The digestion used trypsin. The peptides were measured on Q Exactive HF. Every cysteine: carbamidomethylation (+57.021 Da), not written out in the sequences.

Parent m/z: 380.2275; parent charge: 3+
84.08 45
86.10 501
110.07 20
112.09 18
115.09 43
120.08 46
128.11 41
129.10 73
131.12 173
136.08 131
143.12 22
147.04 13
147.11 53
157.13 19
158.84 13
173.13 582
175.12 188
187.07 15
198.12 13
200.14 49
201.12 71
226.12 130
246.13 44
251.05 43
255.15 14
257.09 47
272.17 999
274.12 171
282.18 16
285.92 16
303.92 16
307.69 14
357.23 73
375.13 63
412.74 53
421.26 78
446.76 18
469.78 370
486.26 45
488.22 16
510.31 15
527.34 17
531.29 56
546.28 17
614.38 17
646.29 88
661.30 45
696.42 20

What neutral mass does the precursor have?
The m/z less the proton mass (1.00728), all multiplied by 3, is 1137.661 Da.

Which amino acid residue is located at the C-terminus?
It is arginine (R).

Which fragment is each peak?
| m/z | ion |
|---|---|
| 86.10 | Imm-L/I |
| 112.09 | Imm-R-NH3 |
| 173.13 | a2 |
| 175.12 | y1 |
| 198.12 | PQ-CO internal |
| 201.12 | b2 |
| 226.12 | PQ internal |
| 307.69 | y5(2+) |
| 357.23 | y6(2+) |
| 412.74 | y7-NH3(2+) |
| 421.26 | y7(2+) |
| 469.78 | y8(2+) |
| 510.31 | y4-NH3 |
| 527.34 | y4 |
| 614.38 | y5 |
| 696.42 | y6-NH3 |

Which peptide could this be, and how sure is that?
SIPQVSPVRR
ID confidence: 99%